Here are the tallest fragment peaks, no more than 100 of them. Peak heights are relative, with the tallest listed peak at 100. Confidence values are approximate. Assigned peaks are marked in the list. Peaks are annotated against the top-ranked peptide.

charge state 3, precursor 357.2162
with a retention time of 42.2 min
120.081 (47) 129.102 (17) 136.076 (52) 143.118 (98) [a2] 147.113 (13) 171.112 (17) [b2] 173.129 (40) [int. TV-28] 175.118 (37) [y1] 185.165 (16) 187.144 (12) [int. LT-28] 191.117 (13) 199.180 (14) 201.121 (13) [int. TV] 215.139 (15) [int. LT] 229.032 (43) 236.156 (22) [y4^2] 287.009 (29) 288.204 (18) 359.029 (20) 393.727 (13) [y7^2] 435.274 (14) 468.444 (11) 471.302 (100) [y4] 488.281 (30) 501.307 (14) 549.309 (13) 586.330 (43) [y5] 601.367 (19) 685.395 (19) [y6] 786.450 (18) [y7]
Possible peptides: {"GLLTVDPAKR": "almost certain"}
Mods: none
Theoretical neutral mass: 1068.6291 Da
Share of listed intensity explained: 54%
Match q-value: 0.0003
From protein: Ribosomal protein S6 kinase alpha-4 (RPS6KA4, O75676)
Protein positions: 653-662
Species: Homo sapiens
Neutral mass: 1068.627 Da
Order taken from the database: G1-L2, P7-K9

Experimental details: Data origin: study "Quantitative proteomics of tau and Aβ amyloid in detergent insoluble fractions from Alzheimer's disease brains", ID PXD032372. The sample under study is from Homo sapiens. Recorded for this sample: material: frontal cortex; clinical group: Alzheimer's disease. Digest: trypsin. The fragmentation method was HCD, and the measurements were made on Orbitrap Eclipse.